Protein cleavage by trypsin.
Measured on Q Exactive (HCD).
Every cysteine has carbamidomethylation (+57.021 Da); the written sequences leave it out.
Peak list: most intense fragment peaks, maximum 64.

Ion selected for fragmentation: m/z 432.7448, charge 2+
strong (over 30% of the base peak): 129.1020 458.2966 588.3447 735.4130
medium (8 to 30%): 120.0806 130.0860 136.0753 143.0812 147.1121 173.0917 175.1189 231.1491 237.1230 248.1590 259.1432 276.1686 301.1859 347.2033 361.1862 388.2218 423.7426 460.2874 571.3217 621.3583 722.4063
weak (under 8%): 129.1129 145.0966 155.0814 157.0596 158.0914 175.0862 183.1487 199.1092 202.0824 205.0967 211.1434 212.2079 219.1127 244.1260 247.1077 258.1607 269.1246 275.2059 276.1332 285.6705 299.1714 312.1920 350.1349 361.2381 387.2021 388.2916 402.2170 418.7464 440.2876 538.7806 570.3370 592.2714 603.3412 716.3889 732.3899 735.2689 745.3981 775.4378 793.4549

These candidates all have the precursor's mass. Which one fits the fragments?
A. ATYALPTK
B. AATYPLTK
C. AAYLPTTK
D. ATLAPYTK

Option B. Series b and y, matched ions: 5 for A, 8 for B, 5 for C and 4 for D.

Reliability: confident
Peak labels: 147.1121 y1 +K, 248.1590 y2 +T, 361.2381 y3 +L, 458.2966 y4 +P, 621.3583 y5 +Y, 722.4063 y6 +T, 143.0812 b2 +AA, 244.1260 b3 +T, 129.1020 y1-H2O, 130.0860 y1-NH3, 440.2876 y4-H2O, 603.3412 y5-H2O, 775.4378 y7-H2O, 388.2218 y7-H2O(2+), 423.7426 parent-H2O(2+), 312.1920 internal PLT, 136.0753 Y immonium